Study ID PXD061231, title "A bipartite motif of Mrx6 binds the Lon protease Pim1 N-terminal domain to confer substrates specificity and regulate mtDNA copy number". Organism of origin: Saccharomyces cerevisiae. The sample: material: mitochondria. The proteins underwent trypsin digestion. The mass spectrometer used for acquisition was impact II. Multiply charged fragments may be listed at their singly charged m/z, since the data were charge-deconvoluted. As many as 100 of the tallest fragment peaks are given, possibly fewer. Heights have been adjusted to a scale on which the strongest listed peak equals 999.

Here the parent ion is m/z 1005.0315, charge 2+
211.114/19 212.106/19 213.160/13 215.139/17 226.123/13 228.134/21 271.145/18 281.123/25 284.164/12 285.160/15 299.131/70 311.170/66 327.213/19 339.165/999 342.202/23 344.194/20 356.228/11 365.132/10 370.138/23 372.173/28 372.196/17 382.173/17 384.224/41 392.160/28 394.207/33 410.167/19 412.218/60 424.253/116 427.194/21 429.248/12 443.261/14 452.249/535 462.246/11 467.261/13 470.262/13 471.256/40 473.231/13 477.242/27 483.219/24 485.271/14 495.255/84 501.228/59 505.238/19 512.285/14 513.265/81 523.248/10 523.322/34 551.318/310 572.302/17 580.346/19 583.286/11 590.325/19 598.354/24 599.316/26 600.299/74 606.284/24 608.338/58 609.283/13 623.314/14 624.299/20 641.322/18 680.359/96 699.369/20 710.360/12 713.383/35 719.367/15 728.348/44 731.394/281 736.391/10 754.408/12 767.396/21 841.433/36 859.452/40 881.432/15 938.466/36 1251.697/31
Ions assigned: 471.256 = y8 2+ | 228.134 = b2 | 485.271 = b4 | 598.354 = b5 | 599.316 = b10 2+ | 462.246 = y8-H2O 2+ | 339.165 = b3-H2O | 467.261 = b4-H2O | 580.346 = b5-H2O | 719.367 = b12-NH3 2+ | 767.396 = b13-H2O 2+ | 470.262 = int. LINE | 501.228 = int. ENEK
Best match: INEKLINENEKEPVDPK
Estimated confidence: 0.90
Modified residues: none
Formula: C87H145N23O31
Matched intensity: 31%
Cleavages seen: 5 of 16
Protein match: Cell division control protein 25 (CDC25, P04821)
Position in protein: 1242-1258
Taxon: Saccharomyces cerevisiae